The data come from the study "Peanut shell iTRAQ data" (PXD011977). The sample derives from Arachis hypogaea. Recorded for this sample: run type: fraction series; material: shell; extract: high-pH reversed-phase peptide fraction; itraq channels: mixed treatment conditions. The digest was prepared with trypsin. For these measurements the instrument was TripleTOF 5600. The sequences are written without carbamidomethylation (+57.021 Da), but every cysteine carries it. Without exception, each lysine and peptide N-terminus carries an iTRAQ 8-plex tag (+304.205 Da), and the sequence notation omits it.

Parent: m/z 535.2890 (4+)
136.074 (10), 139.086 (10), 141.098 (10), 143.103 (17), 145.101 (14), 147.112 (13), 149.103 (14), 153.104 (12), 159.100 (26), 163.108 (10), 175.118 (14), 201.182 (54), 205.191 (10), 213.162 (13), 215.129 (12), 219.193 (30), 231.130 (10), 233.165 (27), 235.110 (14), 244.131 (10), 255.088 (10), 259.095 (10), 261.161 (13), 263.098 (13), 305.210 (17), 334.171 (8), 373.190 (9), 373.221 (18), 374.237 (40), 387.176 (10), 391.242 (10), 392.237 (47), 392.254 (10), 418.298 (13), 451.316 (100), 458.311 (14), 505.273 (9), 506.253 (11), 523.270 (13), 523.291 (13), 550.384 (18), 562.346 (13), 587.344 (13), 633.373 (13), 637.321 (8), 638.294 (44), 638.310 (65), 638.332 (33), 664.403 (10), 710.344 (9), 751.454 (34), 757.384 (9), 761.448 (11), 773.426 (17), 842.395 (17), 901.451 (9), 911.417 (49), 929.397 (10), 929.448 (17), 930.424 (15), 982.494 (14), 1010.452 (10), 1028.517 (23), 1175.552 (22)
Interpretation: SMDFGSVFLVSNVK - very high
Mass error: -20.3 ppm
Explained intensity: 39%
Protein: Ribonuclease (Ahy_B03g063846, A0A444ZY78)
Protein positions: 476-489
Taxon: Arachis hypogaea
Observed mass: 2137.127 Da
Residues the ladder does not order: F4-G5, L9-V10
Peak annotations: int. GSV at 244.131, intact tag at 305.210, int. SVF at 334.171, b1 at 392.237, y1 at 451.316, b2-18 at 505.273, b2 at 523.291, y2 at 550.384, b3 at 638.310, y3 at 664.403, y4 at 751.454, b5 at 842.395, b6-18 at 911.417, b6 at 929.448, b7-18 at 1010.452, b7 at 1028.517, b8 at 1175.552